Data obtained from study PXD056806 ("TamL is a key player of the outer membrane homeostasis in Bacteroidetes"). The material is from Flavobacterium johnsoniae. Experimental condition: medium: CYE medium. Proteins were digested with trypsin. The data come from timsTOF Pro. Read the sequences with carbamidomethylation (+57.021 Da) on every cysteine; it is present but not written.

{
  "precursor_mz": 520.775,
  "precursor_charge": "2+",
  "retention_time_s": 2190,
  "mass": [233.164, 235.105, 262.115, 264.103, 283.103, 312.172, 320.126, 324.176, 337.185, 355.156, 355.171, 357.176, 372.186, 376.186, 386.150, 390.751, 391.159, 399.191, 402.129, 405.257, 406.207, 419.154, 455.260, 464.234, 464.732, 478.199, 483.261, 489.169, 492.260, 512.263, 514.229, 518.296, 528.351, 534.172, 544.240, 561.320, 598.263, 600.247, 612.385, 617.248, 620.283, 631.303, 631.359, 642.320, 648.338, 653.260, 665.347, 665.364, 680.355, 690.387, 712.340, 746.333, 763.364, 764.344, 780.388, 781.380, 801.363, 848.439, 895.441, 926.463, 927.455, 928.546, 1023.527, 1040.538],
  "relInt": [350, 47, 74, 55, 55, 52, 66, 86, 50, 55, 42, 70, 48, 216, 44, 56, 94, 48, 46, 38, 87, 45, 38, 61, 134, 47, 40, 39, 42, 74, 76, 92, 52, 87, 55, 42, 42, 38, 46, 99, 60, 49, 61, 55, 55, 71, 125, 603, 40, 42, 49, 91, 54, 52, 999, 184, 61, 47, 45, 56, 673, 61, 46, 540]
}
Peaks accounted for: {"y4": 518.30, "y5 +F": 665.36, "y6 +D": 780.39, "y7 +F": 927.46, "y7^2+": 464.23, "b3 +LFD": 376.19, "y5-NH3": 648.34, "y5-H2O^2+": 324.18, "y6-NH3": 763.36, "b5-NH3": 620.28, "a2": 233.16, "p-NH3^2+": 512.26, "p": 1040.54, "int(NEK)": 372.19, "int(FNE)": 391.16}
Sequence: LFDFNEKK (prob. 95%)
Chemical formula: C49H73N11O14; Calculated monoisotopic mass: 1039.5338 Da; Share of listed intensity explained: 58%; Bond coverage: 4 of 7; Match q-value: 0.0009; Source protein: Kdo domain containing protein (SAMN05444388_105263, A0A1M5P7I4); Residues: 40-47; Measured neutral mass: 1039.535 Da